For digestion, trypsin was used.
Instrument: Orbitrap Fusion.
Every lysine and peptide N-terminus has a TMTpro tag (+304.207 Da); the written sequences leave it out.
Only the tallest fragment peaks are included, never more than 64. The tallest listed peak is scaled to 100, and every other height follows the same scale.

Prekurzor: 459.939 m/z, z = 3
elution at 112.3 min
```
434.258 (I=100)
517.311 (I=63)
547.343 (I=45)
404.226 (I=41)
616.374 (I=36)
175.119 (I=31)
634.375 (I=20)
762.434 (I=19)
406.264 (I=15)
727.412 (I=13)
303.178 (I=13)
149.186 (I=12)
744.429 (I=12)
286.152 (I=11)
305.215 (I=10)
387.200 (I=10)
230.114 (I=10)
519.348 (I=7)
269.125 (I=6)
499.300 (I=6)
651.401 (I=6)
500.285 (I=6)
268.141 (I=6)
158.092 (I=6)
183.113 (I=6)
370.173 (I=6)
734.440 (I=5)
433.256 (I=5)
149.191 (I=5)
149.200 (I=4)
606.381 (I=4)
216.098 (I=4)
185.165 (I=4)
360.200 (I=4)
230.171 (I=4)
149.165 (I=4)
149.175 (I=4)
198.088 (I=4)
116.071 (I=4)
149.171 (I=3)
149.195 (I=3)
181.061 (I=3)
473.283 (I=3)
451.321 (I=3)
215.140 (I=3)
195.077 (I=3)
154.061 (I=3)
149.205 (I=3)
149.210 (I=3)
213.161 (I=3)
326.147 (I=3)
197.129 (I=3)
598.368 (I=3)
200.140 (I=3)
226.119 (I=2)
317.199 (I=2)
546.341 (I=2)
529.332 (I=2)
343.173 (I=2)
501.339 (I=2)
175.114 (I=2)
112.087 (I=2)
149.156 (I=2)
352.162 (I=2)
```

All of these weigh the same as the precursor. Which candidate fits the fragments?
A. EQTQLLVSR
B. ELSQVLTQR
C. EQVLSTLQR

Option B: ELSQVLTQR. Ion types: b and y; matched: 2 for A, 9 for B and 4 for C.

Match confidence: 0.99
Labelled peaks: 112.087 (immonium R-17), 158.092 (y1-17), 175.119 (y1), 185.165 (VL-28 internal), 197.129 (LT-18 internal), 198.088 (SQ-18 internal), 213.161 (VL internal), 215.140 (LT internal), 216.098 (SQ internal), 230.114 (TQ internal), 286.152 (y2-17), 303.178 (y2), 305.215 (cleaved tag), 387.200 (y3-17), 404.226 (y3), 406.264 (a1), 434.258 (b1), 499.300 (y4-18), 500.285 (y4-17), 517.311 (y4), 519.348 (a2), 529.332 (b2-18), 547.343 (b2), 598.368 (y5-18), 606.381 (a3), 616.374 (y5), 634.375 (b3), 727.412 (y6-17), 734.440 (a4), 762.434 (b4)